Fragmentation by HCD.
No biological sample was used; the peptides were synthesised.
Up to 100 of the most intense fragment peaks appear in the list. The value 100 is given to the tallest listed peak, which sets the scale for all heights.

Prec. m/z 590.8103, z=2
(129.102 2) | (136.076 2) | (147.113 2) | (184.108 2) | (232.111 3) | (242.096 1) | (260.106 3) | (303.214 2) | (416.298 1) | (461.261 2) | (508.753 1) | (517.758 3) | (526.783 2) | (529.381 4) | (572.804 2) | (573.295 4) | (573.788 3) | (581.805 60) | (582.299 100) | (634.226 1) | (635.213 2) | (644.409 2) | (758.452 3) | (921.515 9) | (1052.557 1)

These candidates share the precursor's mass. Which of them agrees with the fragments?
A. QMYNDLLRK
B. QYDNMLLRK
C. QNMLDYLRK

It's A: QMYNDLLRK.

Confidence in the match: secure, 99%
Assigned peaks:
129.102 → y1-H2O
136.076 → imm(Y)
147.113 → y1
232.111 → a2
242.096 → b2-H2O
260.106 → b2
303.214 → y2
416.298 → y3
461.261 → y7^2
508.753 → b8-H2O^2
517.758 → b8^2
526.783 → y8^2
529.381 → y4
581.805 → p-H2O^2
582.299 → p-NH3^2
634.226 → b5-H2O
635.213 → b5-NH3
644.409 → y5
758.452 → y6
921.515 → y7
1052.557 → y8